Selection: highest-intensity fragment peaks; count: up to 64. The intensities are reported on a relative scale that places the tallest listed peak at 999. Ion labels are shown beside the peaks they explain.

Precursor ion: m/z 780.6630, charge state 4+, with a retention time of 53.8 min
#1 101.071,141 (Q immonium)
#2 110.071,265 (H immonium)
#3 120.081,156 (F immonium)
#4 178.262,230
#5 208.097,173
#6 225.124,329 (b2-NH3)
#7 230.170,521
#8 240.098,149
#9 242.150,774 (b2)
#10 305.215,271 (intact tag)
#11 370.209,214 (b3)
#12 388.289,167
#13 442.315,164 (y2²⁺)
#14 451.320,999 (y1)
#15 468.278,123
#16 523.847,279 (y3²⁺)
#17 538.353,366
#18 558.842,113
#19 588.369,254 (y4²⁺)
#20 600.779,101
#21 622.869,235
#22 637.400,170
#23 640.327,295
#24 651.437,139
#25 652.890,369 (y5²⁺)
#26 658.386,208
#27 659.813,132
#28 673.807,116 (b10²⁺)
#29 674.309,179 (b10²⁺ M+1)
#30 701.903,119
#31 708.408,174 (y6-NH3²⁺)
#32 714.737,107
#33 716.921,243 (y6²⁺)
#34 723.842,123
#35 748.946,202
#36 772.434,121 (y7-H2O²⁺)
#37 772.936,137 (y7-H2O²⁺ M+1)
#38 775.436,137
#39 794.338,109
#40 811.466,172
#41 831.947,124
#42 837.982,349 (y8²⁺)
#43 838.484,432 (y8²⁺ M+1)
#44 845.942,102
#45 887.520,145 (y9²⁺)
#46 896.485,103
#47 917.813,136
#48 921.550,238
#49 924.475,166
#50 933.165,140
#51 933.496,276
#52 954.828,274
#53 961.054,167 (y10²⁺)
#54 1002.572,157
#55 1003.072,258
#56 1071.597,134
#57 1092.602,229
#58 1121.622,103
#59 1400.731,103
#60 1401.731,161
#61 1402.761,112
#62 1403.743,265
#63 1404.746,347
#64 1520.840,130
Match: LQQFFNHHM(+15.99)FVLEQEEYK(+304.21)K(+304.21)
Match confidence: 65%
Close rivals: LQQFFNH(+15.99)HMFVLEQEEYK(+304.21)K(+304.21) (15%); LQQFFNHH(+15.99)MFVLEQEEYK(+304.21)K(+304.21) (15%)

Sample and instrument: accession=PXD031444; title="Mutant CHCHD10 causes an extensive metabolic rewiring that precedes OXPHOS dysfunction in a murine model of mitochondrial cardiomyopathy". Organism of origin: Mus musculus. Recorded for this sample: material: heart. enzyme=trypsin. Peptides were fragmented with HCD and the spectra were recorded on Orbitrap Fusion Lumos.